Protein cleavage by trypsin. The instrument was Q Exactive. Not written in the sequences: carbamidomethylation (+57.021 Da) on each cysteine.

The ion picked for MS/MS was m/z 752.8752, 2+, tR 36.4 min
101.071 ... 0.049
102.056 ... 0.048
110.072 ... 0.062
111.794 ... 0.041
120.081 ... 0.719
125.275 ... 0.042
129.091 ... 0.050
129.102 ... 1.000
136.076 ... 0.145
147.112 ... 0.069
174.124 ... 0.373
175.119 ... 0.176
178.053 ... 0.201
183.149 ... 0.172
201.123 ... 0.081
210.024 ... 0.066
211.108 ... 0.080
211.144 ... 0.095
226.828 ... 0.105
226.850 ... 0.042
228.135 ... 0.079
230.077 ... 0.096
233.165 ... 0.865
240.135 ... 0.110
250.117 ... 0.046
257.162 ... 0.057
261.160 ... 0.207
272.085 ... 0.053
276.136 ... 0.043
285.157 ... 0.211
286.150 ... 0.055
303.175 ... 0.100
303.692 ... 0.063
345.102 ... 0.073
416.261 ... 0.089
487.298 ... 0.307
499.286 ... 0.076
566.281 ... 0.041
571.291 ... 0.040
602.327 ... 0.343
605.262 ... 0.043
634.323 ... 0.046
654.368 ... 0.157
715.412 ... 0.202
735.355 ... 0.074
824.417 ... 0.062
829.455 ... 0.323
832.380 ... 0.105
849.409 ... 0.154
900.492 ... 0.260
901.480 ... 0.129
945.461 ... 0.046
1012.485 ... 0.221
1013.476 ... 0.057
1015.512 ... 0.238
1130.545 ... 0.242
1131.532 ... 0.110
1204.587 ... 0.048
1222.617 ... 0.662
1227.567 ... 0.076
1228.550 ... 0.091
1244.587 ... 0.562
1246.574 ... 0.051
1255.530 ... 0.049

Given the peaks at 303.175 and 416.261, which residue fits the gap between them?
The gap is 113.086, which matches leucine or isoleucine (L/I), residue mass 113.084.

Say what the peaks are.
ion	m/z
immonium Q	101.07
immonium F	120.08
y_1	175.12
int. IN	228.14
int. ND	230.08
a_2	233.17
b_2	261.16
y_2-17	286.15
y_2	303.18
int. NDD	345.10
y_3	416.26
y_4	487.30
y_5	602.33
b_5	605.26
y_6	715.41
y_7	829.46
y_8	900.49
y_9	1015.51
y_10	1130.55
y_11-17	1227.57
y_11	1244.59

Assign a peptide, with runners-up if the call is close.
FINDDANIDAIQR (firm)

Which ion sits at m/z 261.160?
m/z 261.160 represents b_2, namely the first 2 residues (FI), charge 1+.

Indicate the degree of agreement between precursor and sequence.
m/z calculated: 752.8732. Resulting error: +2.7 ppm.